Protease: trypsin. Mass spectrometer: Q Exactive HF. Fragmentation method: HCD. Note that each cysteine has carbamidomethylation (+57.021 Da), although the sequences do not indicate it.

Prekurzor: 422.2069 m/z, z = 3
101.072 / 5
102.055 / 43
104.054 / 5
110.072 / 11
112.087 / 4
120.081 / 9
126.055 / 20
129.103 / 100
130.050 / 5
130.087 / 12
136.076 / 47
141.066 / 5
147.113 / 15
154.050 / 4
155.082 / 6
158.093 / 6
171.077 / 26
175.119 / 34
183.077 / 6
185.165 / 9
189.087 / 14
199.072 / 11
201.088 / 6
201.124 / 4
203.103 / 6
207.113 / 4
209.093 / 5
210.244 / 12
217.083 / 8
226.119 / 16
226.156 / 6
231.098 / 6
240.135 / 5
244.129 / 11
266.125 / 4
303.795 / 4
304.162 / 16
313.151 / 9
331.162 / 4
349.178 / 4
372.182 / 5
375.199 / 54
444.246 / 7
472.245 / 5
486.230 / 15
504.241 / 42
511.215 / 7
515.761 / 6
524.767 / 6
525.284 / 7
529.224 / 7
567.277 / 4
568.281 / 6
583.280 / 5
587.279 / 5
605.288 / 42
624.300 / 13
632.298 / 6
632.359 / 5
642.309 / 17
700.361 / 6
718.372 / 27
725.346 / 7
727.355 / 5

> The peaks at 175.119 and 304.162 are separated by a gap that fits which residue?
The spacing of 129.043 matches glutamate (E), whose residue mass is 129.043.

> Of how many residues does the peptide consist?
11 amino acid residues.

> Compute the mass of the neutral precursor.
1263.599 Da, the result of (m/z minus 1.00728) times 3.

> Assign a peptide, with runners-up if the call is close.
ESSDKLTEAER [99%]

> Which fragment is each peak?
175.119  y(1) +R
304.162  y(2) +E
375.199  y(3) +A
504.241  y(4) +E
605.288  y(5) +T
718.372  y(6) +L
524.767  y(9)(2+) +SDK
568.281  y(10)(2+) +S
217.083  b(2) +ES
158.093  y(1)-NH3
486.230  y(4)-H2O
587.279  y(5)-H2O
700.361  y(6)-H2O
472.245  y(8)-H2O(2+)
515.761  y(9)-H2O(2+)
199.072  b(2)-H2O
529.224  b(5)-H2O
642.309  b(6)-H2O
372.182  b(7)-H2O(2+)
102.055  a(1)
189.087  a(2)
183.077  internal-EA-H2O
201.088  internal-EA
203.103  internal-TE-CO
231.098  internal-TE
244.129  internal-DK
313.151  internal-SDK-H2O
331.162  internal-SDK
444.246  internal-SDKL
112.087  imm. R-NH3

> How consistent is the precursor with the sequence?
Taking 422.2054 as the calculated m/z, the error equals +3.6 ppm.

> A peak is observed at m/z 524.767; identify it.
m/z 524.767 is y(9)(2+): the last 9 residues (SDKLTEAER), charge 2+.

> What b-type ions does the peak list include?
b2.

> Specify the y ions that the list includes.
y1, y2, y3, y4, y5, y6, y9 and y10.